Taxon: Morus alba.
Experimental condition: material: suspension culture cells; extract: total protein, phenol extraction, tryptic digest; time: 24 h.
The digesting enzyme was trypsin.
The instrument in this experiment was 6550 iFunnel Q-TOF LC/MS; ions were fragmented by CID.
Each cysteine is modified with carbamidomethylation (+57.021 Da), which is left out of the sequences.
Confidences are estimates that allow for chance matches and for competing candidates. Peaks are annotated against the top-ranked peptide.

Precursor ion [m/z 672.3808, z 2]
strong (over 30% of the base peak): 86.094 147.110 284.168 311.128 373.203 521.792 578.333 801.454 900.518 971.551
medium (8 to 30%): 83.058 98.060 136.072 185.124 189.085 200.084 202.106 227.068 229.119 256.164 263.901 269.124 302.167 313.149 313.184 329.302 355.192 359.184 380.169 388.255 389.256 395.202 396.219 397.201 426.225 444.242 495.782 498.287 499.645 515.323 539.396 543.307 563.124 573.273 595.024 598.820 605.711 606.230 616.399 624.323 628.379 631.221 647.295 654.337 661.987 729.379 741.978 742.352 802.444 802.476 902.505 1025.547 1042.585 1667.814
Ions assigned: y1 (147.110); y3 (388.255); y7 (801.454); y8 (900.518); y9 (971.551); y10 (1042.585); y10++ (521.792); y11++ (578.333); b2 (189.085); b3 (302.167); b4 (373.203); b5 (444.242); b6 (543.307); b8 (729.379); y10-NH3 (1025.547); b4-H2O (355.192); b5-H2O (426.225); b7-H2O (654.337); int IAA (256.164); imm. L/I (86.094)
Candidates:
* STIAAVEGINQIK (99%)
Mods: none
Elemental formula: C58H102N16O20
Precursor error: +1.1 ppm
Explained intensity: 48%
Bond coverage: 8 of 12
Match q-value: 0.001
Precursor neutral mass: 1342.747 Da
Specificity: one end was not made by the enzyme
Residues whose order the peaks leave open: S1-T2, E7-G8, I9-N10, Q11-I12